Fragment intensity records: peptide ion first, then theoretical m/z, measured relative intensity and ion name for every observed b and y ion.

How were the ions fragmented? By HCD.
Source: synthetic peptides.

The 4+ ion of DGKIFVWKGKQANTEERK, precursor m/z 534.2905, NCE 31
(147.113 14) y1
(152.111 7) y2^2
(173.056 6) b2
(216.632 2) y3^2
(281.153 1) y4^2
(281.155 1) b5^2
(301.151 16) b3
(303.214 11) y2
(330.689 2) b6^2
(331.677 15) y5^2
(387.539 4) y10^3
(388.698 7) y6^2
(414.235 28) b4
(423.729 3) b7^2
(424.217 9) y7^2
(429.912 2) b11^3
(430.237 11) y11^3
(432.257 32) y3
(453.591 4) b12^3
(487.777 2) b8^2
(488.246 7) y8^2
(491.605 5) b13^3
(492.264 26) y12^3
(525.286 29) y13^3
(525.288 29) b14^3
(552.294 8) y9^2
(561.299 69) y4
(561.303 69) b5
(568.302 5) b15^3
(574.309 33) y14^3
(580.335 5) b10^2
(580.805 100) y10^2
(612.004 52) y15^3
(644.852 72) y11^2
(654.702 8) y16^3
(660.372 34) b6
(662.347 36) y5
(663.350 11) b17^3
(673.709 6) y17^3
(679.883 9) b12^2
(736.904 3) b13^2
(737.892 37) y12^2
(776.390 12) y6
(787.426 16) y13^2
(787.428 16) b14^2
(846.451 9) b7
(847.427 12) y7
(860.960 11) y14^2
(917.502 3) y15^2
(975.485 6) y8
(1160.602 4) y10

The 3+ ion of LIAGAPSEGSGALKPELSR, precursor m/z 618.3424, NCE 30
(175.119 6) y1
(227.175 25) b2
(262.151 2) y2
(298.213 4) b3
(355.234 3) b4
(375.235 3) y3
(426.271 3) b5
(457.277 3) y8^2
(557.814 4) y11^2
(601.330 24) y5
(622.336 7) y12^2
(665.852 5) y13^2
(714.378 100) y14^2
(749.897 9) y15^2
(778.407 31) y16^2
(813.926 94) y17^2
(842.509 5) y7
(870.468 3) y18^2
(970.568 5) y9
(1057.600 3) y10
(1114.621 4) y11

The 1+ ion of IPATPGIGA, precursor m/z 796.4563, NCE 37
(147.076 5) y2
(211.144 19) b2
(260.160 16) y3
(282.181 17) b3
(317.182 8) y4
(383.229 21) b4
(414.235 100) y5
(515.282 8) y6
(537.303 11) b6
(683.372 4) y8

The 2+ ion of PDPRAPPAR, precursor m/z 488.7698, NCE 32
(175.119 4) y1
(334.204 1) y6^2
(382.730 100) y7^2
(440.262 1) y4
(466.241 1) b4
(511.299 2) y5
(802.421 1) b8

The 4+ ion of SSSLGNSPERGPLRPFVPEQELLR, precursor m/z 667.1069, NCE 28
(175.071 19) b2
(175.119 2) y1
(262.103 5) b3
(288.203 1) y2
(329.698 1) y5^2
(375.187 1) b4
(401.287 2) y3
(432.209 1) b5
(442.745 6) y7^2
(530.330 2) y4
(603.016 2) y15^3
(678.381 5) y17^3
(707.392 7) y18^3
(745.406 15) y19^3
(764.413 100) y20^3
(768.400 1) b15^2
(787.431 1) y6
(797.459 1) y13^2
(802.108 33) y21^3
(825.970 1) y14^2
(831.119 75) y22^3
(841.934 1) b16^2
(860.129 6) y23^3
(884.484 2) y7
(891.468 3) b17^2
(1004.516 1) b19^2
(1227.673 1) y10

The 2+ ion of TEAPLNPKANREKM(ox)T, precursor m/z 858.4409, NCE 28
(231.098 17) b2
(267.101 5) y2
(302.135 12) b3
(395.196 5) y3
(399.187 8) b4
(512.271 6) b5
(545.787 3) y9^2
(602.809 13) y10^2
(626.314 12) b6
(680.340 3) y5
(707.877 100) y12^2
(725.394 24) b13^2
(743.396 80) y13^2
(794.383 7) y6
(798.912 14) b14^2
(807.917 12) y14^2
(865.420 9) y7
(922.499 3) b9
(993.515 4) y8
(1090.567 58) y9
(1204.610 13) y10
(1414.747 10) y12

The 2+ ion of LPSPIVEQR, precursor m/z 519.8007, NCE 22
(175.119 10) y1
(211.144 23) b2
(298.176 23) b3
(303.178 11) y2
(371.216 18) y6^2
(414.732 35) y7^2
(463.259 100) y8^2
(531.289 8) y4
(736.424 7) b7
(741.425 28) y6
(828.457 25) y7

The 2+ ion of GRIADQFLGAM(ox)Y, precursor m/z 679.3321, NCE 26
(182.081 36) y1
(214.130 3) b2
(327.214 3) b3
(329.117 100) y2
(394.706 4) b7^2
(398.251 8) b4
(400.154 14) y3
(451.248 7) b8^2
(457.175 28) y4
(479.759 27) b9^2
(513.278 18) b5
(515.277 39) b10^2
(570.259 17) y5
(641.337 14) b6
(717.328 5) y6
(788.405 22) b7
(901.489 51) b8
(958.510 17) b9
(960.413 1) y8
(1029.548 49) b10

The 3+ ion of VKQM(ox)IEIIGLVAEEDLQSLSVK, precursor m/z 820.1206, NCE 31
(147.113 41) y1
(246.181 9) y2
(333.213 32) y3
(446.297 10) y4
(514.794 18) b9^2
(533.329 19) y5
(571.336 11) b10^2
(661.388 19) y6
(774.472 12) y7
(858.475 35) b7
(889.499 44) y8
(971.559 12) b8
(1018.542 42) y9
(1028.581 70) b9
(1141.665 67) b10
(1147.584 67) y10
(1218.621 100) y11
(1240.733 13) b11

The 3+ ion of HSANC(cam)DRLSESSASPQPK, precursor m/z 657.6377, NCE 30
(147.113 4) y1
(225.098 42) b2
(244.166 100) y2
(469.277 6) y4
(556.309 4) y5
(585.751 3) b10^2
(643.839 4) y12^2
(672.784 4) b12^2
(708.302 6) b13^2
(751.818 30) b14^2
(838.389 5) y15^2
(864.374 36) b16^2
(873.907 21) y16^2
(917.423 45) y17^2

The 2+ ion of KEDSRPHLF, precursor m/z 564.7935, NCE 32
(166.086 17) y1
(425.712 31) b7^2
(482.254 61) b8^2
(513.282 10) y4
(616.305 15) b5
(756.415 53) y6
(850.417 27) b7
(871.442 73) y7
(1000.485 100) y8